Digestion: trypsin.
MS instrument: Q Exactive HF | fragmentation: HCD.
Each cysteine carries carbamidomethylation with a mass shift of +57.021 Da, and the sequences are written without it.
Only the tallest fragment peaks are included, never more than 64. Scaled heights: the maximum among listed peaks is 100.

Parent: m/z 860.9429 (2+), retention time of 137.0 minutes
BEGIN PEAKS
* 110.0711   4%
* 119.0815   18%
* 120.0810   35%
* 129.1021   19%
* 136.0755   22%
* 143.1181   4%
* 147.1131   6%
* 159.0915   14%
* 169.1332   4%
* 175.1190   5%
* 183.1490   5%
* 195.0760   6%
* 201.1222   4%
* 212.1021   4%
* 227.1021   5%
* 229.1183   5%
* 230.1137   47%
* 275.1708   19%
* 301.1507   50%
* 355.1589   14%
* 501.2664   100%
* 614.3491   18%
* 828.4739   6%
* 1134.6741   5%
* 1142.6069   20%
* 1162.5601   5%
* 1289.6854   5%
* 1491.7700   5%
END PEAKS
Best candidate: TQAMFWQTLLPEQK [confident, 99%]
Molecular formula: C79H121N19O22S; Calculated monoisotopic mass: 1719.8654 Da; Bond coverage: 9 of 13; Observed mass: 1719.871 Da
Identified fragments:
120.0810 → imm(F)
129.1021 → y1-H2O
147.1131 → y1
159.0915 → imm(W)
212.1021 → b2-H2O
227.1021 → int. PE
230.1137 → b2
275.1708 → y2
301.1507 → b3
355.1589 → int. PEQ
501.2664 → y4
614.3491 → y5
828.4739 → y7
1142.6069 → y9
1289.6854 → y10
1491.7700 → y12